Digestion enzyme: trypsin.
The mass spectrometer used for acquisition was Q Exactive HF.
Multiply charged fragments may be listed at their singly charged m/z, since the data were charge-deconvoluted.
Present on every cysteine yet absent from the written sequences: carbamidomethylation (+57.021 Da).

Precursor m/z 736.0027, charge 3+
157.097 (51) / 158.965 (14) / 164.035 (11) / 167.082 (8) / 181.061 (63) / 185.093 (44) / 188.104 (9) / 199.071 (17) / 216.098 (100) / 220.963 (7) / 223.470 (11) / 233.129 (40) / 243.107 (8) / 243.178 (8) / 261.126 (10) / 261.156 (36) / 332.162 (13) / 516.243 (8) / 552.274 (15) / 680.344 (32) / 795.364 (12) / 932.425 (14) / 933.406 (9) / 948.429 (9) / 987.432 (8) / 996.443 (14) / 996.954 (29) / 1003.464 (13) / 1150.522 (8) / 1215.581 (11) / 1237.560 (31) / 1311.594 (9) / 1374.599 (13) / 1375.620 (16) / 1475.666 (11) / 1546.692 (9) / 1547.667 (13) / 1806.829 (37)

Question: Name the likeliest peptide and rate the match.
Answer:
1. SQPSPYATHSFAHDQYQNK: 99%

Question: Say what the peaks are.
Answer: 157.097 is internal-PS-CO, 167.082 is internal-PS-H2O, 185.093 is internal-PS, 188.104 is a2, 199.071 is b2-NH3, 216.098 is b2, 233.129 is internal-PY-CO, 243.107 is internal-QN, 261.126 is internal-PY, 261.156 is y2, 332.162 is y5-NH3++, 516.243 is internal-PSPYA, 552.274 is y4, 680.344 is y5, 795.364 is y6, 932.425 is y7, 987.432 is y17-NH3++, 1003.464 is y8, 1150.522 is y9, 1237.560 is y10, 1374.599 is y11, 1475.666 is y12, 1546.692 is y13, 1806.829 is y15

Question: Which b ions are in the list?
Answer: b2.

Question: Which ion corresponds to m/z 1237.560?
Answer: Peak m/z 1237.560 -> y10: the last 10 residues (SFAHDQYQNK), charge 1+.

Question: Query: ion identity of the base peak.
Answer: For m/z 216.098, the assignment is b2: the first 2 residues (SQ), charge 1+.